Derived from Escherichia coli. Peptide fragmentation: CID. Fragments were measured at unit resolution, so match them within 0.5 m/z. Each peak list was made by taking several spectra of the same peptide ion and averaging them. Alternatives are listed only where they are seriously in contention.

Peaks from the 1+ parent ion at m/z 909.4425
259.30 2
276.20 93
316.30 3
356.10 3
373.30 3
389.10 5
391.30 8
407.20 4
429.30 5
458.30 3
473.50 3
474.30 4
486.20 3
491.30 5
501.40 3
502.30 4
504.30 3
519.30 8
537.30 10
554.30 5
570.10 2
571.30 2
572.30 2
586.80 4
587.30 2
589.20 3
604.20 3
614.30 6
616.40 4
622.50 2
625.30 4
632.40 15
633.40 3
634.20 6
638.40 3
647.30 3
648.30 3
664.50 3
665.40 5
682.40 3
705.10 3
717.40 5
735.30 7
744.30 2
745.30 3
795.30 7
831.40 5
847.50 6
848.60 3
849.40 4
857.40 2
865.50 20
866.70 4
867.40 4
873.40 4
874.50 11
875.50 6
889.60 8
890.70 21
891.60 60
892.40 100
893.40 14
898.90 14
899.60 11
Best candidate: GGIQYDTR - 0.99
Modified residues: none | Formula: C38H60N12O14 | Monoisotopic mass: 908.4352 Da | Backbone bonds with an ion: 1 of 7 | From protein: LPS-assembly protein LptD (lptD, P31554) | Order not shown by the fragments: G1-D6, T7-R8
Annotated peaks: 276.20 [y2] | 537.30 [y4-NH3] | 891.60 [parent-H2O] | 892.40 [parent-NH3]